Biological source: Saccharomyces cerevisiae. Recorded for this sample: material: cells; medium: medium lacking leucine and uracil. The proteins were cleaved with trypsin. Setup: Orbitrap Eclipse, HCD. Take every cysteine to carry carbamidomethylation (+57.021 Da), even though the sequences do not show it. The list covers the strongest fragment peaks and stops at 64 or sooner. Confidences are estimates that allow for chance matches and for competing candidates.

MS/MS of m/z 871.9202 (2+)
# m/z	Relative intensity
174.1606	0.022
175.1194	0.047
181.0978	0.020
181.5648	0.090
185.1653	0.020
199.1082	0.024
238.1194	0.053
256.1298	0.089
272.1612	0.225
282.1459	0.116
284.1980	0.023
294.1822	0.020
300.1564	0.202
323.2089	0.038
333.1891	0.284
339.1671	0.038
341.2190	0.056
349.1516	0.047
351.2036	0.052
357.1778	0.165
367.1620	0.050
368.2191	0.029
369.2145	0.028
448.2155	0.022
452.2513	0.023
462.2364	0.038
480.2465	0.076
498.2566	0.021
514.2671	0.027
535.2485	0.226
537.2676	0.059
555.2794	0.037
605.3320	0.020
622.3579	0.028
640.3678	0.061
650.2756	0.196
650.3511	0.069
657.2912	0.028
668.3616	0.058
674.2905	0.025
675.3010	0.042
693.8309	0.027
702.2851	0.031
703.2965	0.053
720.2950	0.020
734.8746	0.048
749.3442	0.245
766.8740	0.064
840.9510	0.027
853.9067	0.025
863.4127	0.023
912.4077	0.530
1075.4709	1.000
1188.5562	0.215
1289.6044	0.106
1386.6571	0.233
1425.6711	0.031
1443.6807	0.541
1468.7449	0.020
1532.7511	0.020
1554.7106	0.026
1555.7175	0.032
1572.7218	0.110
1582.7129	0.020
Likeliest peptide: K[Acetyl]EGPTIYYVDSDGTR [0.99]
Modified residues: acetylation on K1
Calculated mass: 1741.8159 Da
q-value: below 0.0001
What each peak is:
y9: 1075.4709
y13: 1443.6807
y8: 912.4077
y3: 333.1891
y7: 749.3442
y12: 1386.6571
y5: 535.2485
a2: 272.1612
y10: 1188.5562
b2: 300.1564
y6: 650.2756
b3: 357.1778
b2-H2O: 282.1459
y14: 1572.7218
y11: 1289.6044
GPT internal: 256.1298
b6-H2O: 650.3511
a6: 640.3678
b5-H2O: 537.2676
b6: 668.3616
GPT-H2O internal: 238.1194
y1: 175.1194
b3-H2O: 339.1671
b5: 555.2794
y14-H2O 13C: 1555.7175
y13-H2O: 1425.6711
GPTI internal: 369.2145
y12 2+: 693.8309
y14-H2O: 1554.7106
PT internal: 199.1082
y4: 448.2155
PT-H2O internal: 181.0978